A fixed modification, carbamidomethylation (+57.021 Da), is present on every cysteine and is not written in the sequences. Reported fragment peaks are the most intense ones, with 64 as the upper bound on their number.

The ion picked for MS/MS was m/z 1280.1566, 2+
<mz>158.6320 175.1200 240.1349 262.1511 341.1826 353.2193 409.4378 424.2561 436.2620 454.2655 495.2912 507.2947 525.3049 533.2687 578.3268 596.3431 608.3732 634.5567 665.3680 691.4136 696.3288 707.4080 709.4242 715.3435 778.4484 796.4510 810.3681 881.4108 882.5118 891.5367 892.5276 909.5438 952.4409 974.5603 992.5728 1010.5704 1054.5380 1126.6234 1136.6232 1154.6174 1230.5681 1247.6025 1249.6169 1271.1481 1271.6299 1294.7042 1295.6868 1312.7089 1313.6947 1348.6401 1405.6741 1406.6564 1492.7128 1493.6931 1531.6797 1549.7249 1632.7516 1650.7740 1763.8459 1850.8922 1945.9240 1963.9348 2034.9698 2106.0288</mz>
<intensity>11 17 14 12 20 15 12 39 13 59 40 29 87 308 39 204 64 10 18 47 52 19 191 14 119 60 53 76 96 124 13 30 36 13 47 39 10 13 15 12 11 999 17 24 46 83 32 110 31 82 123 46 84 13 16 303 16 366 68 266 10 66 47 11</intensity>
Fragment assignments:
- 175.1200: y1 +R
- 262.1511: y2 +S
- 533.2687: y5 +PSS
- 696.3288: y6 +Y
- 810.3681: y7 +N
- 881.4108: y8 +A
- 952.4409: y9 +A
- 1247.6025: y12 +PPT
- 1348.6401: y13 +T
- 1405.6741: y14 +G
- 1492.7128: y15 +S
- 1549.7249: y16 +G
- 1650.7740: y17 +T
- 1763.8459: y18 +L
- 1850.8922: y19 +S
- 1963.9348: y20 +L
- 2034.9698: y21 +A
- 2106.0288: y22 +A
- 341.1826: b4
- 454.2655: b5 +L
- 525.3049: b6 +A
- 596.3431: b7 +A
- 709.4242: b8 +L
- 796.4510: b9 +S
- 909.5438: b10 +L
- 1010.5704: b11 +T
- 1312.7089: b15
- 1230.5681: y12-NH3
- 1632.7516: y17-H2O
- 1945.9240: y20-H2O
- 436.2620: b5-H2O
- 507.2947: b6-H2O
- 578.3268: b7-H2O
- 691.4136: b8-H2O
- 778.4484: b9-H2O
- 891.5367: b10-H2O
- 992.5728: b11-H2O
- 1136.6232: b13-H2O
- 1294.7042: b15-H2O
- 1271.1481: prec-H2O^2+
- 1271.6299: prec-NH3^2+
- 240.1349: int. PAA
- 353.2193: int. PAAL
- 424.2561: int. PAALA
- 495.2912: int. PAALAA
First choice: TPAALAALSLTGSGTPPTAANYPSSSR (prob. 99%)
Theoretical neutral mass: 2558.2976 Da | Source protein: Serine/arginine repetitive matrix protein 2 (SRRM2, Q9UQ35) | Position in protein: 2302-2328 | Taxon: Homo sapiens | Residues whose order the peaks leave open: T1-A4, P16-T18, P23-S25

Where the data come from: Source organism: Homo sapiens. The study identifies interaction partners of the ER protein PDZD8 and of Protrudin (ZFYVE27) to characterise an ER–late endosome membrane contact site. Endogenous proteins were immunoprecipitated from crosslinked HCT116 cells with anti-PDZD8 or anti-Protrudin antibodies, or without antibody as control, in three biological replicates each, and analysed by label-free mass spectrometry. Sample conditions: strain: HCT116; material: cells; treatment: DSP crosslinking; extract: immunoprecipitation, on-bead tryptic digest. Protein cleavage by trypsin. The instrument was Q Exactive Plus. The peak lists were processed by MaxQuant, which moves fragments of known charge to their 1+ m/z.